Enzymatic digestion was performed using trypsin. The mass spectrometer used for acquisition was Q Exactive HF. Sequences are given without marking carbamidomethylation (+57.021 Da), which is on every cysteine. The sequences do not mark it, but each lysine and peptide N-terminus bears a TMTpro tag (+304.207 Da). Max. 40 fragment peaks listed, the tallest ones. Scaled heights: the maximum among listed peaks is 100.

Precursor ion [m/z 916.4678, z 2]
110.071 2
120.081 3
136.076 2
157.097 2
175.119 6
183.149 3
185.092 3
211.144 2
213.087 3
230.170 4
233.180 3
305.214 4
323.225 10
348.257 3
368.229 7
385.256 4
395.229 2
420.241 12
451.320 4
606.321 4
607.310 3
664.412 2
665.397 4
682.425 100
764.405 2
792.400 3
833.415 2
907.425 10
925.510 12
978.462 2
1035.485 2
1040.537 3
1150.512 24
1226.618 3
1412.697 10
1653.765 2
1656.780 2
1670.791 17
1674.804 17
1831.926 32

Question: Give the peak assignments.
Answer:
y1 +R 175.119
y3 +PI 385.256
y6 +PSL 682.425
y9 +AGD 925.510
y10 +D 1040.537
y11 +W 1226.618
y12 +W 1412.697
b1 +D 420.241
b2 +W 606.321
b3 +W 792.400
b4 +D 907.425
b5 +A 978.462
b6 +G 1035.485
b7 +D 1150.512
y3-NH3 368.229
y6-H2O 664.412
y6-NH3 665.397
a3 764.405
prec 1831.926
internal PS-CO 157.097
internal LP-CO 183.149
internal PS 185.092
internal LP 211.144
internal DP 213.087
internal PSLP 395.229
intact tag 305.214

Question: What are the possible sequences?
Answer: DWWDAGDPSLPIR (99%)

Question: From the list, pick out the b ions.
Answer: b1, b2, b3, b4, b5, b6 and b7.